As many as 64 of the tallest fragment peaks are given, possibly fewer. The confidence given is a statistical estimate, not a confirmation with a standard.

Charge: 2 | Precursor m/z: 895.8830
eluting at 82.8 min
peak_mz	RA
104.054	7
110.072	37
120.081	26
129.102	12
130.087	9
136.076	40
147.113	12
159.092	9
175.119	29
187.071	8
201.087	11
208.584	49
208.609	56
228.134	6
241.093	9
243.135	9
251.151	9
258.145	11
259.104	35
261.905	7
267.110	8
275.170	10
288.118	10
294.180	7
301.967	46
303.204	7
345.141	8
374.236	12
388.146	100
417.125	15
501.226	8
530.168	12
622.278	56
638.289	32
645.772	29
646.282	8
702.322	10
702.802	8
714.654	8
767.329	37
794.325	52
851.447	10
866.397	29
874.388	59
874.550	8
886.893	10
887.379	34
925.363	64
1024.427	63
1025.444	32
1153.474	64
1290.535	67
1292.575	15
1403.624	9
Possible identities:
1. [Carbamyl]-GSAEIHEVMGDTWC[Carbamidomethyl]R - fairly high
Formula: C73H111N23O26S2; Calculated mass: 1789.7512 Da; Intensity explained: 62%; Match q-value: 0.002; Measured neutral mass: 1789.751 Da; Residues whose order the peaks leave open: G1-A3, G10-D11, T12-C14
Peak labels: 175.119 -> y1 +R; 622.278 -> y4 +TWC[Carbamidomethyl]; 794.325 -> y6 +GD; 925.363 -> y7 +M; 1024.427 -> y8 +V; 1153.474 -> y9 +E; 1290.535 -> y10 +H; 645.772 -> y10 2+; 1403.624 -> y11 +I; 702.322 -> y11 2+; 259.104 -> b3 +[Carbamyl]-GSA; 388.146 -> b4 +E; 501.226 -> b5 +I; 638.289 -> b6 +H; 767.329 -> b7 +E; 866.397 -> b8 +V; 241.093 -> b3-H2O; 887.379 -> p-NH3 2+; 201.087 -> AE internal; 243.135 -> EI internal; 251.151 -> IH internal; 267.110 -> HE internal; 288.118 -> SAE internal; 104.054 -> imm. M; 110.072 -> imm. H; 159.092 -> imm. W

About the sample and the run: Sampled organism(s): Arabidopsis thaliana. Sample details: strain: Columbia-0; genotype: wild type. The sample was digested using trypsin. Spectra were recorded on Q Exactive HF using HCD fragmentation.